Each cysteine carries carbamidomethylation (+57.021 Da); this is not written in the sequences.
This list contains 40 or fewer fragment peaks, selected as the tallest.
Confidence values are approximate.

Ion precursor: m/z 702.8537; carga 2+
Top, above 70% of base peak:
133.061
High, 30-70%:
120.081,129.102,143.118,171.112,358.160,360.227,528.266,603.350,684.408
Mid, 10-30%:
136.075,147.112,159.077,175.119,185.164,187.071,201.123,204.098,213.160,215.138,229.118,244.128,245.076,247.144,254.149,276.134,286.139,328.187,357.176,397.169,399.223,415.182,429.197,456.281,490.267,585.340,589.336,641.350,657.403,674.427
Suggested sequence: AVIDEIFQGLDAN
Estimated confidence: 99%
Mods: none
Formula: C62H97N15O22
Matched intensity: 46%
Bonds covered: 6 of 12
Protein match: Protein S100-A12 (S100A12, P80511)
Residues: 52-64
Protein's organism: Homo sapiens
Cleavage: one end was not made by the enzyme
Fragment matches:
| m/z | ion |
|---|---|
| 133.061 | y1 |
| 120.081 | immonium F |
| 143.118 | a2 |
| 171.112 | b2 |
| 358.160 | int IDE |
| 528.266 | b5 |
| 187.071 | y2-NH3 |
| 204.098 | y2 |
| 286.139 | int GLD |
| 357.176 | int GLDA |
| 328.187 | int VID |
| 415.182 | y4-NH3 |
| 641.350 | b6 |
| 399.223 | b4 |

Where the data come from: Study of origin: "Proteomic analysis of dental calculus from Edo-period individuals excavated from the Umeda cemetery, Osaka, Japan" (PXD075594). The biological material was derived from Homo sapiens. The sample: material: dental calculus (archaeological). The proteins underwent trypsin digestion. Instrument = Q Exactive Plus; fragmentation = HCD.